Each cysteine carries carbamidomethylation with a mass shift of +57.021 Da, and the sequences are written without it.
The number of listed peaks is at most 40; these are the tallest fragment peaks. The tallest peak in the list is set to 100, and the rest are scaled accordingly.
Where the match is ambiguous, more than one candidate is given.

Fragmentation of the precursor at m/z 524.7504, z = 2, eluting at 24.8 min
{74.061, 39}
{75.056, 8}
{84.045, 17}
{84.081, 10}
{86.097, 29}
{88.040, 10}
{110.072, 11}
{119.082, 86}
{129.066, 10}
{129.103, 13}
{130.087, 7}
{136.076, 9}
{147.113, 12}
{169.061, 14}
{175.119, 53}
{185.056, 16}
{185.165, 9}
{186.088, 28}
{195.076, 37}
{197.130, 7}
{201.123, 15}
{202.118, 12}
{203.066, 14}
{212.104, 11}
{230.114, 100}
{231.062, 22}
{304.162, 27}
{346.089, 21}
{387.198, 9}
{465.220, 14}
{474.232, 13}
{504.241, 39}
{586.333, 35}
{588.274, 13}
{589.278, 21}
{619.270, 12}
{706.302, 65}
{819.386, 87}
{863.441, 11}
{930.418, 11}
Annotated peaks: 175.119 (y1) | 304.162 (y2) | 504.241 (y4) | 619.270 (y5) | 706.302 (y6) | 819.386 (y7) | 230.114 (b2) | 930.418 (y8-17) | 465.220 (y8-18^2) | 212.104 (b2-18) | 74.061 (a1) | 202.118 (a2) | 185.056 (SD-18 internal) | 201.123 (LS internal) | 203.066 (SD internal) | 84.045 (Imm-E-18) | 86.097 (Imm-L/I) | 88.040 (Imm-D)
Call: TQLSDAEER
Certainty: near certain, 99%
Theoretical neutral mass: 1047.4833 Da | Bond coverage: 6 of 8 | Measured neutral mass: 1047.486 Da
Another precursor seems to contribute: DDDLNSPDR, charge 2, m/z 523.72; its peaks: 231.062 (b2) | 346.089 (b3) | 387.198 (y3) | 474.232 (y4) | 588.274 (y5)

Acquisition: Organisms in this study: Caenorhabditis elegans and Homo sapiens. The digestion used trypsin. Acquisition: HCD on Q Exactive HF.